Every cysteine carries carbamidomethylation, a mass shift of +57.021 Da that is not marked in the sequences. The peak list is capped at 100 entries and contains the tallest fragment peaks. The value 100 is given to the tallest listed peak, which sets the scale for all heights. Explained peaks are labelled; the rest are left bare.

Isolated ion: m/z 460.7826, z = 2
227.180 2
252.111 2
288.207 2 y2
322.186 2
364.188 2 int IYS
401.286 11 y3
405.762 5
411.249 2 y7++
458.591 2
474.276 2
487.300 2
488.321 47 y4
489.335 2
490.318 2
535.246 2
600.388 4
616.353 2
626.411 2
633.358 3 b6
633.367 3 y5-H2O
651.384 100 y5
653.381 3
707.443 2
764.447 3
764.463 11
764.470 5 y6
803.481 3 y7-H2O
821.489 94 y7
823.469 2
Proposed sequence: VGIYSILR [high]
Modified residues: none; Chemical formula: C43H73N11O11; Precursor error: +1.7 ppm; Bonds covered: 6 of 7; Neutral mass: 919.551 Da; Stretches of unproven order: L7-R8

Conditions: Septimatrevirus and Pbunavirus phages were isolated and characterized for host range against carbapenem-resistant Pseudomonas aeruginosa, cytotoxicity and cocktail stability. Proteomics was used to characterize a purified phage preparation (virion proteins); a single run is deposited. The proteins were cleaved with trypsin. Measured on timsTOF HT.